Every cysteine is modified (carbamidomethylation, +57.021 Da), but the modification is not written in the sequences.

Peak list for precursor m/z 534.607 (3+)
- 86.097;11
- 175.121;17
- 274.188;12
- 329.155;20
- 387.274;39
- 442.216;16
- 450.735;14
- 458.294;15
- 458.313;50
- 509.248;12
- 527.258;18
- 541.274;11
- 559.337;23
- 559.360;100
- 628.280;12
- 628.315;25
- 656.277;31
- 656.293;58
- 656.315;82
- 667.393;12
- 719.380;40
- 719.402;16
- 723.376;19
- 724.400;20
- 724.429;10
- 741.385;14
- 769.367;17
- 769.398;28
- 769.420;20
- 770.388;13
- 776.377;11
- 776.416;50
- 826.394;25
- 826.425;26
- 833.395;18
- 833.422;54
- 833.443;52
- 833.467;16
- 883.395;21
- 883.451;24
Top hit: DGRPTELGGCTAIVR
Confidence in the match: secure
Mods: only the fixed ones | Explained intensity: 54% | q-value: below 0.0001 | Protein match: VIP36-like protein (LMAN2L, Q9H0V9) | Protein positions: 191-205 | Measured neutral mass: 1600.799 Da | Stretches of unproven order: D1-R3, P4-T5
Peak labels: 559.360 y5+ | 656.293 b6+ | 833.422 y8+ | 458.313 y4+ | 776.416 y7+ | 719.380 y6+ | 387.274 y3+ | 769.398 b7+ | 628.315 y12-H2O++ | 826.394 b8+ | 329.155 b3+ | 527.258 b5+ | 175.121 y1+ | 442.216 b9++ | 274.188 y2+ | 509.248 b5-H2O+ | 86.097 imm. L/I

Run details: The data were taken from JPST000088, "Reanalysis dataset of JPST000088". The sample under study is from Homo sapiens. Raw data were re-searched with three search engines and a combined score under target-decoy FDR control. Runs are repeated analyses of the same fibroblast line, with no experimental groups. The digest was prepared with trypsin. Source instrument: TripleTOF 5600.